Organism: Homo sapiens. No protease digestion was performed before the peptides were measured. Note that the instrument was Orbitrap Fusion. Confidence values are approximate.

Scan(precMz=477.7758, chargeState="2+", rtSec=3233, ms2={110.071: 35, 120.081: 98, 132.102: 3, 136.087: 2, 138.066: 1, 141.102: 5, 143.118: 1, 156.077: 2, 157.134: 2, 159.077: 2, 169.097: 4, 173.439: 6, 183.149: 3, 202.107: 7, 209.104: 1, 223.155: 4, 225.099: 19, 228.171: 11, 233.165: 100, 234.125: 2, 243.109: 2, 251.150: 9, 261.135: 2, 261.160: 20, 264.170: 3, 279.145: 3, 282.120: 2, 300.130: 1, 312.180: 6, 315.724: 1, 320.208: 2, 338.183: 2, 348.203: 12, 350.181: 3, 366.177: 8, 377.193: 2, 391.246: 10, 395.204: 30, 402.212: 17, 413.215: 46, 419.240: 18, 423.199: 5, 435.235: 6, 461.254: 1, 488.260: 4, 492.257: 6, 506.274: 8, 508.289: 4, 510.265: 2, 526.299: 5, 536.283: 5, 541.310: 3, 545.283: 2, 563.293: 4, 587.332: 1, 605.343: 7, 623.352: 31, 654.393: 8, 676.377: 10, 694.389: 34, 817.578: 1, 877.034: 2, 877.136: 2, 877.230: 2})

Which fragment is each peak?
{"110.071": "H immonium", "120.081": "F immonium", "132.102": "y1", "141.102": "internal AP-CO", "169.097": "internal AP", "223.155": "internal LH-CO", "225.099": "internal HS", "233.165": "a2", "251.150": "internal LH", "261.160": "b2", "282.120": "internal HSG", "312.180": "y6 2+", "338.183": "internal LHS", "348.203": "internal PLH", "395.204": "y4-H2O", "413.215": "y4", "419.240": "internal APLH", "435.235": "internal PLHS", "492.257": "internal PLHSG", "508.289": "y5-H2O", "526.299": "y5", "605.343": "y6-H2O", "623.352": "y6", "676.377": "y7-H2O", "694.389": "y7"}

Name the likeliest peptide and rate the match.
FIAPLHSGI (high)

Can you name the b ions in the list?
b2.

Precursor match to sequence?
The theoretical value, m/z 477.7740, yields a relative error of +3.8 ppm.

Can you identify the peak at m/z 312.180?
That's y6 2+ at m/z 312.180, in other words the last 6 residues (PLHSGI), charge 2+.

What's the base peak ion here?
The signal at m/z 233.165 corresponds to a2, namely the first 2 residues (FI), charge 1+, minus CO.